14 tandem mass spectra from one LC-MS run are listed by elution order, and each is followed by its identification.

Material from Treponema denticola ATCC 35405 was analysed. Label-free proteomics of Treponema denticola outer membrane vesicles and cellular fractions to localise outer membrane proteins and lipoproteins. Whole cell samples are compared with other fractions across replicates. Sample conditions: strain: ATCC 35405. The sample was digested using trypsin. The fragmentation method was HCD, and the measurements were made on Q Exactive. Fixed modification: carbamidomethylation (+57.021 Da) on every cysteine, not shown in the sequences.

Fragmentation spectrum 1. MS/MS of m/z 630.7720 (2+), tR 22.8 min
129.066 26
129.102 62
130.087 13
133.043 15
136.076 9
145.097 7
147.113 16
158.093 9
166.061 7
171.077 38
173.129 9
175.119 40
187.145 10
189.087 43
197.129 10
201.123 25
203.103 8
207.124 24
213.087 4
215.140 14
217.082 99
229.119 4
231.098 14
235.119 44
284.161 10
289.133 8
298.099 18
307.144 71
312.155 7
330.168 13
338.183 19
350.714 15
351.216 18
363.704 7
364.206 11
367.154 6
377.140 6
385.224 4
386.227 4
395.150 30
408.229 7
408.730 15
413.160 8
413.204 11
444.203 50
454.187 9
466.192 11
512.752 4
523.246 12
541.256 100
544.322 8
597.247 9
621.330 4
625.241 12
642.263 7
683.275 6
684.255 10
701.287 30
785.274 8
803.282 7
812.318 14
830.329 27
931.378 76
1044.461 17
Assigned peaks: 147.113 [y1 +K] | 307.144 [y2 +C] | 444.203 [y3 +H] | 541.256 [y4 +P] | 701.287 [y5 +C] | 830.329 [y6 +E] | 931.378 [y7 +T] | 466.192 [y7++] | 1044.461 [y8 +I] | 217.082 [b2 +TD] | 330.168 [b3 +I] | 129.102 [y1-H2O] | 130.087 [y1-NH3] | 289.133 [y2-H2O] | 523.246 [y4-H2O] | 684.255 [y5-NH3] | 812.318 [y6-H2O] | 312.155 [b3-H2O] | 413.204 [b4-H2O] | 189.087 [a2] | 187.145 [internal-IT-CO] | 197.129 [internal-IT-H2O] | 201.123 [internal-DI-CO] | 203.103 [internal-TE-CO] | 207.124 [internal-PH-CO] | 213.087 [internal-TE-H2O] | 215.140 [internal-IT] | 229.119 [internal-DI] | 231.098 [internal-TE] | 235.119 [internal-PH] | 298.099 [internal-HC] | 395.150 [internal-CPH] | 133.043 [imm(C(cam))]
Plausible peptides:
* TDITECPHCK	99%

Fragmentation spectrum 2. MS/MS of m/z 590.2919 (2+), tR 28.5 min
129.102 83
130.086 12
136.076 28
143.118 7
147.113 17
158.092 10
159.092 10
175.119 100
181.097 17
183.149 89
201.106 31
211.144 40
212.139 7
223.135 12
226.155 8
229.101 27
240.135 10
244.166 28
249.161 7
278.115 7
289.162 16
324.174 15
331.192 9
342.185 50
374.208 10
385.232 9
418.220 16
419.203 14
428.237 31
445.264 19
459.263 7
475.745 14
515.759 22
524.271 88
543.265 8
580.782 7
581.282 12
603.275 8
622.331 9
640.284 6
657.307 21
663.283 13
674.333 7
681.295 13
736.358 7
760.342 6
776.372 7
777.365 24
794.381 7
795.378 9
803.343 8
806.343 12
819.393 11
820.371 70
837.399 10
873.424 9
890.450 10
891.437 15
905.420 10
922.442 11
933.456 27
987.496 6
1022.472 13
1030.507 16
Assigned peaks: 147.113 [y1 +K] | 244.166 [y2 +P] | 331.192 [y3 +S] | 459.263 [y5 +GA] | 622.331 [y6 +Y] | 736.358 [y7 +N] | 922.442 [y8 +W] | 129.102 [y1-H2O] | 130.086 [y1-NH3] | 226.155 [y2-H2O] | 905.420 [y8-NH3] | 240.135 [b2-H2O] | 760.342 [b6-H2O] | 581.282 [parent-H2O++] | 136.076 [imm(Y)] | 159.092 [imm(W)]
Plausible peptides:
* KEWNYGASPK	90%
Looks chimeric with: MPIYNDNRR (2+), giving 175.119 [y1] | 229.101 [b2] | 342.185 [b3] | 445.264 [y3] | 674.333 [y5] | 837.399 [y6]

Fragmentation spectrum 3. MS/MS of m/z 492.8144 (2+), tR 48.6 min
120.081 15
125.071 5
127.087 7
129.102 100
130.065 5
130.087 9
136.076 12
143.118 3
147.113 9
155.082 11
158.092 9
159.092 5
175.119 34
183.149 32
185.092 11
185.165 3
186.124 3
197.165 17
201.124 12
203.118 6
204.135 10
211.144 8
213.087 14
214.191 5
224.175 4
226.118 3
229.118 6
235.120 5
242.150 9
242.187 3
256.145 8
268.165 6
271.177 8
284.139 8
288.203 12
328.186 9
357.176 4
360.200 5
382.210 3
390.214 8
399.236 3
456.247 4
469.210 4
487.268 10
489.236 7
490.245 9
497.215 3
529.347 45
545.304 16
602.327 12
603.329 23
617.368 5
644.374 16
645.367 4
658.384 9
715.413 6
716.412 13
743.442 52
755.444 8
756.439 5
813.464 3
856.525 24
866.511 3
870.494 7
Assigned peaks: 175.119 [y1 +R] | 288.203 [y2 +L] | 529.347 [y4 +IQ] | 644.374 [y5 +D] | 743.442 [y6 +V] | 856.525 [y7 +I] | 242.187 [b2 +KI] | 158.092 [y1-NH3] | 271.177 [y2-NH3] | 399.236 [y3-NH3] | 224.175 [b2-H2O] | 214.191 [a2] | 328.186 [internal-IVD] | 357.176 [internal-DIQ] | 456.247 [internal-VDIQ]
Plausible peptides:
* KIVDIQLR	99%
Looks chimeric with: LGPLLEQGR (2+), giving 268.165 [b3] | 360.200 [y3] | 602.327 [y5] | 715.413 [y6]

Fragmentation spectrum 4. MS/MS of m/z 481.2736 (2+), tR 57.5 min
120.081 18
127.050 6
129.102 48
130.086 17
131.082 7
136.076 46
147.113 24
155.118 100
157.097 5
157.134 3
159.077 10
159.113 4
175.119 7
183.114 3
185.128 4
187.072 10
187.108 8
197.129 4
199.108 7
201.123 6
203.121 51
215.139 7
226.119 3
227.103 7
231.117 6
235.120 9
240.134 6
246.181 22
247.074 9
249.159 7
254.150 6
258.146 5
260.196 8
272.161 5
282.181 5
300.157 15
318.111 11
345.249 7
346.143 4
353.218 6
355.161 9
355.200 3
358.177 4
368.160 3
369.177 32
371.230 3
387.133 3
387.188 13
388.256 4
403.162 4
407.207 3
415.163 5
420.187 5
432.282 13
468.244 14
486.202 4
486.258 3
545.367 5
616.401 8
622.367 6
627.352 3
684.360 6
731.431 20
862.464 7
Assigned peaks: 147.113 [y1 +K] | 246.181 [y2 +V] | 345.249 [y3 +V] | 432.282 [y4 +S] | 545.367 [y5 +L] | 616.401 [y6 +A] | 731.431 [y7 +D] | 862.464 [y8 +M] | 231.117 [b2 +VM] | 346.143 [b3 +D] | 129.102 [y1-H2O] | 130.086 [y1-NH3] | 203.121 [a2] | 254.150 [internal-ALS-H2O] | 272.161 [internal-ALS] | 300.157 [internal-DAL] | 318.111 [internal-MDA] | 371.230 [internal-ALSV] | 387.188 [internal-DALS]
Plausible peptides:
* VMDALSVVK	99%

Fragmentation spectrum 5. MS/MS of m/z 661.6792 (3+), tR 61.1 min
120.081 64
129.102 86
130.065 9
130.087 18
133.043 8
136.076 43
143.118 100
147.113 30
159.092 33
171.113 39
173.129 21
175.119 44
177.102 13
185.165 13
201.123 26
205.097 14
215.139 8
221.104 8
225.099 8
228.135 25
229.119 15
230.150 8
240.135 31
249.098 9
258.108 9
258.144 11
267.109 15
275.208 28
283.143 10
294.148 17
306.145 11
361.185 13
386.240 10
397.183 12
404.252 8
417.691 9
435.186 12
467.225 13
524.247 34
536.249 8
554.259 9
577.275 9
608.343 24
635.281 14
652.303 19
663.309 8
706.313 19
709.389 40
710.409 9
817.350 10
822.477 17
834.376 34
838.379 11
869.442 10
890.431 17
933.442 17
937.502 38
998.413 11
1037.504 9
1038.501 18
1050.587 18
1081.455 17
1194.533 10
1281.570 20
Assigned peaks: 147.113 [y1 +K] | 275.208 [y2 +K] | 404.252 [y3 +E] | 608.343 [y5 +GF] | 709.389 [y6 +T] | 822.477 [y7 +I] | 937.502 [y8 +D] | 1050.587 [y9 +L] | 577.275 [b5] | 706.313 [b6 +E] | 834.376 [b7 +Q] | 417.691 [b7++] | 933.442 [b8 +V] | 467.225 [b8++] | 129.102 [y1-H2O] | 130.087 [y1-NH3] | 386.240 [y3-H2O] | 397.183 [b4-NH3] | 817.350 [b7-NH3] | 306.145 [internal-TGF] | 435.186 [internal-TGFE] | 120.081 [imm(F)] | 136.076 [imm(Y)]
Plausible peptides:
* NGNKYEQVLDITGFEKK	99%

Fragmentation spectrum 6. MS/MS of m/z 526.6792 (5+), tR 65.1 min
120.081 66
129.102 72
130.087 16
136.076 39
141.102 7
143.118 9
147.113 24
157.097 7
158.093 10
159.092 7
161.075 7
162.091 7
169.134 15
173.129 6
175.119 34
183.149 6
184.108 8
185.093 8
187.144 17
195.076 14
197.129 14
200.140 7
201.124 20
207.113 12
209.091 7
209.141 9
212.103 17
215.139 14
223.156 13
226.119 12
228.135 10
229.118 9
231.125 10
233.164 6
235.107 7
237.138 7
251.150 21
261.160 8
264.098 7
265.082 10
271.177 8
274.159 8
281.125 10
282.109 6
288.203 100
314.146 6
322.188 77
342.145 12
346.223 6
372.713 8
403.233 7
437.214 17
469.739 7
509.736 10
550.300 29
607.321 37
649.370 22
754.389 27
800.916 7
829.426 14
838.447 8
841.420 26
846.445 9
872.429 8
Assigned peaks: 175.119 [y1 +R] | 288.203 [y2 +L] | 403.233 [y3 +D] | 550.300 [y4 +F] | 649.370 [y5 +V] | 829.426 [y14++] | 372.713 [b6++] | 158.093 [y1-NH3] | 271.177 [y2-NH3] | 226.119 [b2-H2O] | 120.081 [imm(F)]
Plausible peptides:
* DKHLLHVEPSRDFTPAHVFDLR	90%

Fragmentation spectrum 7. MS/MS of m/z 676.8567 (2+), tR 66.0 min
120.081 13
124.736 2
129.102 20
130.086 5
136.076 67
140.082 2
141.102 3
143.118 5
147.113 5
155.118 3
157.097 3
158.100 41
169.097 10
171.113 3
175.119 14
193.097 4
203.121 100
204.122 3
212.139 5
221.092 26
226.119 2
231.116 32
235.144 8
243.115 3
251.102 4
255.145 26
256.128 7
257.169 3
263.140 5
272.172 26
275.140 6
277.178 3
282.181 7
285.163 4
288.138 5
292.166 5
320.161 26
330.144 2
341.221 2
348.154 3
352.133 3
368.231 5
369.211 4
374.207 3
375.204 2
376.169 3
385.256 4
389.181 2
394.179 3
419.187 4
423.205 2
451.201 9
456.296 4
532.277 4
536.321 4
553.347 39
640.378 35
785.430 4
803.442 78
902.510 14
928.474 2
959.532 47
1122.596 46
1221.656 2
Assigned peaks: 175.119 [y1 +R] | 272.172 [y2 +P] | 385.256 [y3 +L] | 456.296 [y4 +A] | 553.347 [y5 +P] | 640.378 [y6 +S] | 803.442 [y7 +Y] | 902.510 [y8 +V] | 959.532 [y9 +G] | 1122.596 [y10 +Y] | 1221.656 [y11 +V] | 231.116 [b2 +MV] | 394.179 [b3 +Y] | 451.201 [b4 +G] | 255.145 [y2-NH3] | 368.231 [y3-NH3] | 536.321 [y5-NH3] | 785.430 [y7-H2O] | 376.169 [b3-H2O] | 203.121 [a2] | 423.205 [a4] | 129.102 [internal-GV-CO] | 141.102 [internal-PA-CO] | 157.097 [internal-GV] | 169.097 [internal-PA] | 193.097 [internal-YG-CO] | 221.092 [internal-YG] | 235.144 [internal-VY-CO] | 251.102 [internal-YS] | 256.128 [internal-SPA] | 263.140 [internal-VY] | 282.181 [internal-PAL] | 320.161 [internal-VYG] | 330.144 [internal-YSP-H2O] | 348.154 [internal-YSP] | 369.211 [internal-SPAL] | 136.076 [imm(Y)]
Plausible peptides:
* MVYGVYSPALPR	99%

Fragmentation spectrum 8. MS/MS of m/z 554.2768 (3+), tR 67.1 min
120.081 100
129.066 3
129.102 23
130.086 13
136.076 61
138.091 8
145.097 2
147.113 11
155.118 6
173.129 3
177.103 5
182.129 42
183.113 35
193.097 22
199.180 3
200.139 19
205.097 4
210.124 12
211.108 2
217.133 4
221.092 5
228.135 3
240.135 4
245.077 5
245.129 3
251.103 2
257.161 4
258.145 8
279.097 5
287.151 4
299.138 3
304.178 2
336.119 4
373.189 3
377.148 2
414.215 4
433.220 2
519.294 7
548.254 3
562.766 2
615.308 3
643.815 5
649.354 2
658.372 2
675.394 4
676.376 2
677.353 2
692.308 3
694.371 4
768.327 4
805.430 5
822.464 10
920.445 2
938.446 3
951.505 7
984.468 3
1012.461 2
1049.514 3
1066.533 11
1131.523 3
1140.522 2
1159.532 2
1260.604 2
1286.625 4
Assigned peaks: 147.113 [y1 +K] | 138.091 [y2++ +Q] | 519.294 [y4 +PF] | 675.394 [y5 +R] | 822.464 [y6 +F] | 951.505 [y7 +E] | 1066.533 [y8 +D] | 615.308 [y9++ +Y] | 1286.625 [y10 +G] | 643.815 [y10++] | 228.135 [b2 +QV] | 129.102 [y1-H2O] | 130.086 [y1-NH3] | 257.161 [y2-H2O] | 258.145 [y2-NH3] | 658.372 [y5-NH3] | 805.430 [y6-NH3] | 1049.514 [y8-NH3] | 210.124 [b2-H2O] | 211.108 [b2-NH3] | 414.215 [b4-H2O] | 692.308 [b6-H2O] | 562.766 [b9-H2O++] | 200.139 [a2] | 177.103 [internal-FG-CO] | 193.097 [internal-GY-CO] | 205.097 [internal-FG] | 217.133 [internal-PF-CO] | 221.092 [internal-GY] | 245.077 [internal-DE] | 245.129 [internal-PF] | 251.103 [internal-YD-CO] | 279.097 [internal-YD] | 304.178 [internal-FR] | 336.119 [internal-GYD] | 373.189 [internal-PFQ] | 433.220 [internal-EFR] | 120.081 [imm(F)] | 136.076 [imm(Y)]
Plausible peptides:
* QVFGYDEFRPFQK	99%

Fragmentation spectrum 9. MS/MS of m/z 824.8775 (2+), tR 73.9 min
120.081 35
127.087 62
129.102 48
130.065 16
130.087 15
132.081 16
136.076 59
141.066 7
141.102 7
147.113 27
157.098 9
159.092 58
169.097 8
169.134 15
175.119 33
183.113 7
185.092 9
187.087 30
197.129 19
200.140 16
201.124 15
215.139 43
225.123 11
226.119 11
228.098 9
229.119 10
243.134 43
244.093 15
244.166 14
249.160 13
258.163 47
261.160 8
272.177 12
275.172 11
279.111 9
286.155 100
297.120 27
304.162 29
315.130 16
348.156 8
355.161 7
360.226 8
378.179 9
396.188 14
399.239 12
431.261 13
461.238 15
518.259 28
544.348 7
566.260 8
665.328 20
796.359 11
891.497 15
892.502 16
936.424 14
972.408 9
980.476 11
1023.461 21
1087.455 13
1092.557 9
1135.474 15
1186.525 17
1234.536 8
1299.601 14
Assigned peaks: 147.113 [y1 +K] | 275.172 [y2 +Q] | 461.238 [y4 +GE] | 518.259 [y5 +G] | 665.328 [y6 +F] | 796.359 [y7 +M] | 1087.455 [y10 +SGM(+15.99)] | 286.155 [b2 +VW] | 399.239 [b3 +L] | 129.102 [y1-H2O] | 130.087 [y1-NH3] | 936.424 [y9-CH4SO] | 1023.461 [y10-CH4SO] | 1186.525 [y11-CH4SO] | 1299.601 [y12-CH4SO] | 258.163 [a2] | 244.093 [internal-GGE] | 297.120 [internal-GEQ-H2O] | 315.130 [internal-GEQ] | 120.081 [imm(F)] | 136.076 [imm(Y)] | 159.092 [imm(W)]
Plausible peptides:
* VWLYSGM(+15.99)MFGGEQK	90%
* VWLYSGMM(+15.99)FGGEQK	10%

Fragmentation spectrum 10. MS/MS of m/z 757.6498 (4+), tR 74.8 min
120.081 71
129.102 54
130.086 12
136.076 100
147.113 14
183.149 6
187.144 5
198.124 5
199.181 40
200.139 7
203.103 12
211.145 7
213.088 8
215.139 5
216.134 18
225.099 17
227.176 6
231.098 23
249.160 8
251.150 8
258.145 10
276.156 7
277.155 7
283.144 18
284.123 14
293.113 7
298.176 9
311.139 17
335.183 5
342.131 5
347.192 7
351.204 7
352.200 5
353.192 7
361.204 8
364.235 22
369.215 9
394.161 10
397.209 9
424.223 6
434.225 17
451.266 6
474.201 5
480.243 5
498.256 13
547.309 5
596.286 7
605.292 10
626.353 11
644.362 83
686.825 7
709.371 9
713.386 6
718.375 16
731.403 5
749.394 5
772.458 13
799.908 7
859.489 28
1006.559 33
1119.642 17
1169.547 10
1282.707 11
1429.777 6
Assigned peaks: 147.113 [y1 +K] | 276.156 [y2 +E] | 347.192 [y3 +A] | 434.225 [y4 +S] | 547.309 [y5 +L] | 644.362 [y6 +P] | 772.458 [y7 +K] | 859.489 [y8 +S] | 1006.559 [y9 +F] | 1119.642 [y10 +L] | 1282.707 [y11 +Y] | 1429.777 [y12 +F] | 227.176 [b2 +II] | 364.235 [b3 +H] | 451.266 [b4 +S] | 718.375 [b13++] | 799.908 [b14++ +Y] | 129.102 [y1-H2O] | 130.086 [y1-NH3] | 258.145 [y2-H2O] | 626.353 [y6-H2O] | 709.371 [b13-H2O++] | 199.181 [a2] | 183.149 [internal-PL-CO] | 187.144 [internal-LT-CO] | 198.124 [internal-SK-H2O] | 203.103 [internal-TE-CO] | 211.145 [internal-PL] | 213.088 [internal-TE-H2O] | 215.139 [internal-LT] | 216.134 [internal-SK] | 225.099 [internal-HS] | 231.098 [internal-TE] | 249.160 [internal-YL-CO] | 251.150 [internal-IH] | 277.155 [internal-YL] | 283.144 [internal-YF-CO] | 284.123 [internal-PGE] | 293.113 [internal-EY] | 298.176 [internal-PLS] | 311.139 [internal-YF] | 335.183 [internal-HSK-H2O] | 353.192 [internal-HSK] | 369.215 [internal-PLSA] | 394.161 [internal-TEY] | 397.209 [internal-PGEL] | 424.223 [internal-FYL] | 474.201 [internal-YFY] | 498.256 [internal-PGELT] | 120.081 [imm(F)] | 136.076 [imm(Y)]
Plausible peptides:
* IIHSKPGELTETEYFYLFSKPLSAEK	99%

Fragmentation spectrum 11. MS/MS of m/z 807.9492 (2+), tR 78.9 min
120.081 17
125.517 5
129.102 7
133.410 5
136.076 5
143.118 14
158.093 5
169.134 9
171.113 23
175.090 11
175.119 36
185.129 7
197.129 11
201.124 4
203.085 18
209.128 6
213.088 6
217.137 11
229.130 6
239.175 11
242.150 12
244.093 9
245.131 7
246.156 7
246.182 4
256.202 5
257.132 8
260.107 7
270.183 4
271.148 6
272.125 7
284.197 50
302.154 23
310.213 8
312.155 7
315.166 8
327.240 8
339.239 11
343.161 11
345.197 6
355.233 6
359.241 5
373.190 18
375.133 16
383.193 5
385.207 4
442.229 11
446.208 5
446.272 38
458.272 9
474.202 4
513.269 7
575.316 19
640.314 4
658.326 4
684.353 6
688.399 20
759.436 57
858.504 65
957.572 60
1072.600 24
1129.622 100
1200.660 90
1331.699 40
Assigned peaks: 175.119 [y1 +R] | 246.156 [y2 +A] | 359.241 [y3 +L] | 446.272 [y4 +S] | 575.316 [y5 +E] | 688.399 [y6 +I] | 759.436 [y7 +A] | 858.504 [y8 +V] | 957.572 [y9 +V] | 1072.600 [y10 +D] | 1129.622 [y11 +G] | 1200.660 [y12 +A] | 1331.699 [y13 +M] | 171.113 [b2 +LG] | 284.197 [b3 +I] | 658.326 [b7] | 158.093 [y1-NH3] | 229.130 [y2-NH3] | 640.314 [b7-H2O] | 143.118 [a2] | 256.202 [a3] | 175.090 [internal-MA-CO] | 185.129 [internal-AI] | 201.124 [internal-SL] | 203.085 [internal-MA] | 217.137 [internal-IM-CO] | 244.093 [internal-AGD] | 245.131 [internal-IM] | 260.107 [internal-MAG] | 270.183 [internal-VVA] | 272.125 [internal-GDV] | 302.154 [internal-GIM] | 343.161 [internal-AGDV] | 373.190 [internal-GIMA] | 375.133 [internal-MAGD] | 385.207 [internal-DVVA]
Plausible peptides:
* LGIMAGDVVAIESLAR	99%

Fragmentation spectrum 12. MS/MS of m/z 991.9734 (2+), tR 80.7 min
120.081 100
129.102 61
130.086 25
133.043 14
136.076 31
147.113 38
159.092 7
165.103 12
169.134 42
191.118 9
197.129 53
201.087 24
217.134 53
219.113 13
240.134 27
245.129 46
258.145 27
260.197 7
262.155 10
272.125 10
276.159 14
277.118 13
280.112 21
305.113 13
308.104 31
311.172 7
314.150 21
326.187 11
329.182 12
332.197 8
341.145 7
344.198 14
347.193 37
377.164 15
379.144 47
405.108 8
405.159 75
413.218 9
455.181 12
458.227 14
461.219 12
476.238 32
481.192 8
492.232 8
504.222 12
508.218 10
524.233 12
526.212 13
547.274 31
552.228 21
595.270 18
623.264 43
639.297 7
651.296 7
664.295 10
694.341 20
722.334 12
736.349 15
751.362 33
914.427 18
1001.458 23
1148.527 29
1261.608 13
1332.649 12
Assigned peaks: 147.113 [y1 +K] | 276.159 [y2 +E] | 347.193 [y3 +A] | 476.238 [y4 +E] | 547.274 [y5 +A] | 694.341 [y6 +F] | 751.362 [y7 +G] | 914.427 [y8 +Y] | 1001.458 [y9 +S] | 1148.527 [y10 +F] | 1261.608 [y11 +I] | 1332.649 [y12 +A] | 197.129 [b2 +VP] | 344.198 [b3 +F] | 651.296 [b5 +CF] | 722.334 [b6 +A] | 129.102 [y1-H2O] | 130.086 [y1-NH3] | 258.145 [y2-H2O] | 329.182 [y3-H2O] | 458.227 [y4-H2O] | 492.232 [y9-H2O++] | 326.187 [b3-H2O] | 169.134 [a2] | 191.118 [internal-FA-CO] | 201.087 [internal-AE] | 217.134 [internal-PF-CO] | 219.113 [internal-FA] | 245.129 [internal-PF] | 272.125 [internal-AEA] | 280.112 [internal-FC-CO] | 308.104 [internal-FC] | 332.197 [internal-FAI] | 379.144 [internal-CFA] | 405.159 [internal-PFC] | 526.212 [internal-FCFA] | 552.228 [internal-PFCF] | 623.264 [internal-PFCFA] | 736.349 [internal-PFCFAI] | 120.081 [imm(F)] | 133.043 [imm(C(cam))] | 136.076 [imm(Y)]
Plausible peptides:
* VPFCFAIFSYGFAEAEK	99%

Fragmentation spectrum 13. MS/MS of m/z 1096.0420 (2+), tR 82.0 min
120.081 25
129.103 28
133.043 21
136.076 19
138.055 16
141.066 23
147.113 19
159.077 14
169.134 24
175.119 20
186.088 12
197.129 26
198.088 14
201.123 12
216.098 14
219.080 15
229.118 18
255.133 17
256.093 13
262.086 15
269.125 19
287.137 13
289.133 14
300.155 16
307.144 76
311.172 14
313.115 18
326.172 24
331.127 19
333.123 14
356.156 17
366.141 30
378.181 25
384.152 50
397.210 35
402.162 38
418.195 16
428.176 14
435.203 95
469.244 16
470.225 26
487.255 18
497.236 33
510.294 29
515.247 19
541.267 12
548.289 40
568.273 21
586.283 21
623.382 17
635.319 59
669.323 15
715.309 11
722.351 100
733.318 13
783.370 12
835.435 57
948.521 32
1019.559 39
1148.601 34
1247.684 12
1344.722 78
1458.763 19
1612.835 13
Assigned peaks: 147.113 [y1 +K] | 307.144 [y2 +C] | 378.181 [y3 +A] | 435.203 [y4 +G] | 548.289 [y5 +L] | 635.319 [y6 +S] | 722.351 [y7 +S] | 835.435 [y8 +L] | 948.521 [y9 +L] | 1019.559 [y10 +A] | 1148.601 [y11 +E] | 1344.722 [y13 +PV] | 1458.763 [y14 +N] | 186.088 [b3 +AGG] | 287.137 [b4 +T] | 402.162 [b5 +D] | 515.247 [b6 +L] | 586.283 [b7 +A] | 733.318 [b8 +M(+15.99)] | 129.103 [y1-H2O] | 289.133 [y2-H2O] | 1612.835 [y16-CH4SO] | 269.125 [b4-H2O] | 384.152 [b5-H2O] | 497.236 [b6-H2O] | 568.273 [b7-H2O] | 669.323 [b8-CH4SO] | 715.309 [b8-H2O] | 783.370 [b9-CH4SO] | 487.255 [a6] | 141.066 [internal-GT-H2O] | 159.077 [internal-GT] | 169.134 [internal-PV-CO] | 197.129 [internal-PV] | 198.088 [internal-GGT-H2O] | 201.123 [internal-LS] | 216.098 [internal-GGT] | 219.080 [internal-AM(+15.99)] | 229.118 [internal-DL] | 262.086 [internal-M(+15.99)N] | 300.155 [internal-DLA] | 311.172 [internal-NPV] | 326.172 [internal-PVE] | 331.127 [internal-GGTD] | 333.123 [internal-AM(+15.99)N] | 397.210 [internal-PVEA] | 510.294 [internal-PVEAL] | 623.382 [internal-PVEALL] | 133.043 [imm(C(cam))]
Plausible peptides:
* AGGTDLAM(+15.99)NPVEALLSSLGACK	99%

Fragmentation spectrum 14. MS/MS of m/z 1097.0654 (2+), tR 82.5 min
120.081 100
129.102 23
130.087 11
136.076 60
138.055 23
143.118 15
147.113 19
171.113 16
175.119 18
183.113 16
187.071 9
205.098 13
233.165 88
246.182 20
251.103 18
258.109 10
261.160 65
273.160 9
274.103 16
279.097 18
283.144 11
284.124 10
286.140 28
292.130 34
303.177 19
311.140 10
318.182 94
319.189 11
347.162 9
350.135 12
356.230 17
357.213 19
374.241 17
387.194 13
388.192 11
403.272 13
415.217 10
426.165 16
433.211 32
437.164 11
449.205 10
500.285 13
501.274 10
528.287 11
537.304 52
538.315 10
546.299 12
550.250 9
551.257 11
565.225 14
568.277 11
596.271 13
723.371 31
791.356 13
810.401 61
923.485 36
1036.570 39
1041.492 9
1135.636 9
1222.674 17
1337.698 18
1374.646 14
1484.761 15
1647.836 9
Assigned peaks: 147.113 [y1 +K] | 246.182 [y2 +V] | 374.241 [y3 +Q] | 537.304 [y4 +Y] | 723.371 [y6 +GE] | 810.401 [y7 +S] | 923.485 [y8 +L] | 1036.570 [y9 +L] | 1135.636 [y10 +V] | 1222.674 [y11 +S] | 1337.698 [y12 +D] | 1484.761 [y13 +F] | 1647.836 [y14 +Y] | 261.160 [b2 +LF] | 318.182 [b3 +G] | 546.299 [b5 +LD] | 129.102 [y1-H2O] | 130.087 [y1-NH3] | 356.230 [y3-H2O] | 357.213 [y3-NH3] | 528.287 [b5-H2O] | 233.165 [a2] | 143.118 [internal-GL-CO] | 171.113 [internal-GL] | 187.071 [internal-GE] | 205.098 [internal-FG] | 251.103 [internal-DY-CO] | 274.103 [internal-SGE] | 279.097 [internal-DY] | 283.144 [internal-YF-CO] | 286.140 [internal-GLD] | 292.130 [internal-YQ] | 311.140 [internal-YF] | 350.135 [internal-FDS] | 415.217 [internal-DSVL] | 426.165 [internal-DYF] | 433.211 [internal-FGLD] | 449.205 [internal-GLDY] | 120.081 [imm(F)] | 136.076 [imm(Y)]
Plausible peptides:
* LFGLDYFDSVLLSGEYQVK	99%